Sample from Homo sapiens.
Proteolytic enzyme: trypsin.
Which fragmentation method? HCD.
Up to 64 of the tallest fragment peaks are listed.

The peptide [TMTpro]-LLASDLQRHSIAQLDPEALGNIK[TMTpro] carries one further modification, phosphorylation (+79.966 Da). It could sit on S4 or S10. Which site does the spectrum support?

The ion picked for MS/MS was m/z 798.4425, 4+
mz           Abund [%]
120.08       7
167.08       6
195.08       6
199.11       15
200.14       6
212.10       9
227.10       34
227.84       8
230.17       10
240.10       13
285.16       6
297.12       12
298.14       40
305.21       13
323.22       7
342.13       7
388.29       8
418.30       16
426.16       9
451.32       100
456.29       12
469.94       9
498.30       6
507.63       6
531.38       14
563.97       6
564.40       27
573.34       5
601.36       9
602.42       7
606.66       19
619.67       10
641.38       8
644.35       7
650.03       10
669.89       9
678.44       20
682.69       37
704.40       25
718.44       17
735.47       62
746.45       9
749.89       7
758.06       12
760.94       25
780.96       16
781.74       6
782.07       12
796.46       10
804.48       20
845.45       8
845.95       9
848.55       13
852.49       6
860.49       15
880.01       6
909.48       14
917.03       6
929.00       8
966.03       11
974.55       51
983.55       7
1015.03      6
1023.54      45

Agreement with b8 2+ at 601.36, b9 2+ at 669.89 and b5 at 804.48 is found for S10 but not for S4. S10 is the modified position, so the peptide reads [TMTpro]-LLASDLQRHS[Phospho]IAQLDPEALGNIK[TMTpro].

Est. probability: 99%
Ion assignments:
199.11: int. PE-CO
227.10: int. PE
285.16: int. LGN
298.14: int. PEA
305.21: cleaved tag
342.13: int. DPE
418.30: b1
451.32: y1
531.38: b2
563.97: b12 3+
564.40: y2
573.34: y8 2+
601.36: b8 2+
602.42: b3
606.66: b13 3+
644.35: b14 3+
669.89: b9 2+
678.44: y3
682.69: b15 3+
704.40: b10-H3PO4 2+
718.44: y4-NH3
735.47: y4
758.06: b17 3+
760.94: b11-H3PO4 2+
781.74: b18 3+
782.07: b18 3+ 13C
796.46: b12-H3PO4 2+
804.48: b5
845.45: b12 2+
845.95: b12 2+ 13C
848.55: y5
860.49: b13-H3PO4 2+
909.48: b13 2+
917.03: b14-H3PO4 2+
966.03: b14 2+
974.55: b15-H3PO4 2+
1015.03: b15-NH3 2+
1023.54: b15 2+